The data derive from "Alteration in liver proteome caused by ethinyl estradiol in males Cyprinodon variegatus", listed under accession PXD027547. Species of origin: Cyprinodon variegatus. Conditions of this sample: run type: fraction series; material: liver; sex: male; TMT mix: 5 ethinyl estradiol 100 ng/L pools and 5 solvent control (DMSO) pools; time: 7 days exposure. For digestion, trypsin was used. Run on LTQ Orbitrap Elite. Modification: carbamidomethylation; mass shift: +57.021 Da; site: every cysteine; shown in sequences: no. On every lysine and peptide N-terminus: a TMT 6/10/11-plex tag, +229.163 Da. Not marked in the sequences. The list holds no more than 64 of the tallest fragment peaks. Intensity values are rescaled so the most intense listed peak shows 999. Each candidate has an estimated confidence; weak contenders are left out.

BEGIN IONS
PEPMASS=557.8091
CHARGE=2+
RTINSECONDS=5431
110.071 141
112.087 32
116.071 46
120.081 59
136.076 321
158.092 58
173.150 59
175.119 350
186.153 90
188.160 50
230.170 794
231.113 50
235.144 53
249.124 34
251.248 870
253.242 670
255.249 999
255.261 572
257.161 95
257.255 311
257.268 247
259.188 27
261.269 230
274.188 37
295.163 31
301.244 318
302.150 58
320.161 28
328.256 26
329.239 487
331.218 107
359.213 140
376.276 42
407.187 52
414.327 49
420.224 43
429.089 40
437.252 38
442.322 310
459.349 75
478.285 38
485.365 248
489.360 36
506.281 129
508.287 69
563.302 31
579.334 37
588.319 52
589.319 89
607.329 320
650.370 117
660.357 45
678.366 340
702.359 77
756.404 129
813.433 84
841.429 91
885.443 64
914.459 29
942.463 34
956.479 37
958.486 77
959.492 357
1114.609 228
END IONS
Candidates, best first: {"EFTAYVR": "99%"}
Share of listed intensity explained: 36%; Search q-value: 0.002; Source protein: Heme binding protein 2 (A0A3Q2G4X8); Location: 125-131; Precursor neutral mass: 1113.604 Da; Order not shown by the fragments: none
Peak annotations: 175.119: y1; 274.188: y2; 437.252: y3; 508.287: y4; 756.404: y6; 359.213: b1; 506.281: b2; 607.329: b3; 678.366: b4; 841.429: b5; 158.092: y1-17; 257.161: y2-17; 420.224: y3-17; 589.319: b3-18; 660.357: b4-18; 331.218: a1; 478.285: a2; 579.334: a3; 650.370: a4; 813.433: a5; 1114.609: precursor; 302.150: internal FTA-18; 320.161: internal FTA; 112.087: Imm-R-17; 120.081: Imm-F; 136.076: Imm-Y; 230.170: intact tag